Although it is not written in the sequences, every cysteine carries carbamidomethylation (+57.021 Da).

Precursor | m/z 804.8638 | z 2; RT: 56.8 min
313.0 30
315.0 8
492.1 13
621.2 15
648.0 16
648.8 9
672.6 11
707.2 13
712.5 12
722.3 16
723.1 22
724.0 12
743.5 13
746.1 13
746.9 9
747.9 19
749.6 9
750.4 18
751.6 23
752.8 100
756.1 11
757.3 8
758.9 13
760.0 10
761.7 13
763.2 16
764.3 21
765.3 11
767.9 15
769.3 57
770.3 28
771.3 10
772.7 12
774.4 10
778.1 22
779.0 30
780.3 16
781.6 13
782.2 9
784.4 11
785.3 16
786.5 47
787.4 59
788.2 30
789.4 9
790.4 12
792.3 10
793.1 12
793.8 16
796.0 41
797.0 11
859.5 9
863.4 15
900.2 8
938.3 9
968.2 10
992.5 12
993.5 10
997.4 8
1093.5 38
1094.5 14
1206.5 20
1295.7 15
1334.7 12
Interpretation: NCQLTELEMDDLK (90%)
Mods: only the fixed ones; Calculated monoisotopic mass: 1607.7171 Da; Precursor mass error: -2.5 ppm; Intensity explained: 20%; Bonds covered: 8 of 12; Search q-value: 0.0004; Neutral mass: 1607.713 Da; Order taken from the database: M9-K13
Fragment ions:
313.0 30 unassigned
315.0 8 unassigned
492.1 13 unassigned
621.2 15 y5
648.0 16 unassigned
648.8 9 unassigned
672.6 11 unassigned
707.2 13 unassigned
712.5 12 unassigned
722.3 16 unassigned
723.1 22 unassigned
724.0 12 unassigned
743.5 13 unassigned
746.1 13 b6
746.9 9 unassigned
747.9 19 y12²⁺
749.6 9 unassigned
750.4 18 y6
751.6 23 unassigned
752.8 100 unassigned
756.1 11 unassigned
757.3 8 unassigned
758.9 13 unassigned
760.0 10 unassigned
761.7 13 unassigned
763.2 16 unassigned
764.3 21 unassigned
765.3 11 unassigned
767.9 15 unassigned
769.3 57 unassigned
770.3 28 unassigned
771.3 10 unassigned
772.7 12 unassigned
774.4 10 unassigned
778.1 22 unassigned
779.0 30 unassigned
780.3 16 unassigned
781.6 13 unassigned
782.2 9 unassigned
784.4 11 unassigned
785.3 16 unassigned
786.5 47 unassigned
787.4 59 unassigned
788.2 30 unassigned
789.4 9 unassigned
790.4 12 unassigned
792.3 10 unassigned
793.1 12 unassigned
793.8 16 unassigned
796.0 41 p-H2O²⁺
797.0 11 unassigned
859.5 9 b7
863.4 15 y7
900.2 8 unassigned
938.3 9 unassigned
968.2 10 unassigned
992.5 12 y8
993.5 10 unassigned
997.4 8 unassigned
1093.5 38 y9
1094.5 14 y9+i
1206.5 20 y10
1295.7 15 unassigned
1334.7 12 y11

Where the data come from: Enzyme used for proteolysis: trypsin. These are CID spectra. Fragment tolerance: 0.5 m/z.